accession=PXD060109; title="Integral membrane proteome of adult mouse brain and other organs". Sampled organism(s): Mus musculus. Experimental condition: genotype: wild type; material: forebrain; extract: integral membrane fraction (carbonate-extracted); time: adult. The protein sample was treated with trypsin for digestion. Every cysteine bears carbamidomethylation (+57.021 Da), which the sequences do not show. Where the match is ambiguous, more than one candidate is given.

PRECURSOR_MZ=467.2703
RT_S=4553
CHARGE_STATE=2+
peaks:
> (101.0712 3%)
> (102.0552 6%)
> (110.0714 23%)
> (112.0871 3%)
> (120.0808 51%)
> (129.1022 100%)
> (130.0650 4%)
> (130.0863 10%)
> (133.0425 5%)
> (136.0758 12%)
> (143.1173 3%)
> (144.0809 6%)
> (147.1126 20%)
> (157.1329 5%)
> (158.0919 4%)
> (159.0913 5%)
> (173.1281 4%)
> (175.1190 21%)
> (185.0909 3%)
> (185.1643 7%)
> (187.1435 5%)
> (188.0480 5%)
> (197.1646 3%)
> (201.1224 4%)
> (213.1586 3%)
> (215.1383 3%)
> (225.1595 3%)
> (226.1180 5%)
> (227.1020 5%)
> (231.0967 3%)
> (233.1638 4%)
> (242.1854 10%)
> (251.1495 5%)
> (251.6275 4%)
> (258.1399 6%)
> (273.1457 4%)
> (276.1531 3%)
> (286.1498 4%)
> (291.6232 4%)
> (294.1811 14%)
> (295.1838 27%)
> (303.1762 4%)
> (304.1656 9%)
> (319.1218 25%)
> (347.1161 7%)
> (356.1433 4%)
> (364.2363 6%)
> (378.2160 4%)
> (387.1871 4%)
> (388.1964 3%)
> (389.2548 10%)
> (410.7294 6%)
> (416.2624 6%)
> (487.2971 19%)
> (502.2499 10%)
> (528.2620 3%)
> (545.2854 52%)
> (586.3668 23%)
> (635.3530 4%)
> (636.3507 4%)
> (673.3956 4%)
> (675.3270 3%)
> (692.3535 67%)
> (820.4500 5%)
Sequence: LKFPCLR, 98%
PTMs: only the fixed ones
Error: -0.6 ppm
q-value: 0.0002
From protein: A-kinase anchor protein 5 (Akap5, D3YVF0)
Position in protein: 119-125
Species: Mus musculus
Ions assigned:
mz,ion
175.1190,y1
545.2854,y4
273.1457,y4 2+
692.3535,y5
820.4500,y6
410.7294,y6 2+
242.1854,b2
389.2548,b3
158.0919,y1-NH3
528.2620,y4-NH3
675.3270,y5-NH3
225.1595,b2-NH3
112.0871,imm. R-NH3
120.0808,imm. F
133.0425,imm. C(cam)